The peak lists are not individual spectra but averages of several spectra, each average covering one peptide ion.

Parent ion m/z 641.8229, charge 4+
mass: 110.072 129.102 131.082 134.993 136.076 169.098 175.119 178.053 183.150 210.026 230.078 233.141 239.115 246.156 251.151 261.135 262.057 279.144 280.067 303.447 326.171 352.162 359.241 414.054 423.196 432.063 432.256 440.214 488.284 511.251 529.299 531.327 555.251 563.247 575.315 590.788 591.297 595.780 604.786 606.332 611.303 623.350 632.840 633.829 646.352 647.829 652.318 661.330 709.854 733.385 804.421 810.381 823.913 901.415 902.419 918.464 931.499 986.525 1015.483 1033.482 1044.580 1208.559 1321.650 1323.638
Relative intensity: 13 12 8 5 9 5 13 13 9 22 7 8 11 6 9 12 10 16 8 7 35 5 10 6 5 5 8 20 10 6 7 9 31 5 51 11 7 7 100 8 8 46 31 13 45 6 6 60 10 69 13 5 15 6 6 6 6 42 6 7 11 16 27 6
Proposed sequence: VDHAGNRTEEVIPLDNASASEIAR
Reliability: confident, 99%
Other candidates: none
Calculated monoisotopic mass: 2563.2627 Da
Intensity explained: 59%
Bond coverage: 15 of 23
Assignments: 110.072 (imm(H)); 175.119 (y1+); 230.078 (int. DN); 246.156 (y2+); 326.171 (int. PLD); 352.162 (b3+); 359.241 (y3+); 423.196 (b4+); 440.214 (int. PLDN); 488.284 (y4+); 511.251 (int. PLDNA); 555.251 (b10++); 575.315 (y5+); 595.780 (b11-H2O++); 604.786 (b11++); 611.303 (b17+++); 646.352 (y6+); 652.318 (b12-H2O++); 661.330 (b12++); 709.854 (b13++); 733.385 (y7+); 804.421 (y8+); 823.913 (b15++); 918.464 (y9+); 1015.483 (y10-H2O+); 1208.559 (b11+); 1321.650 (b12+)

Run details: The specimen is from Escherichia coli. The fragments were produced by HCD.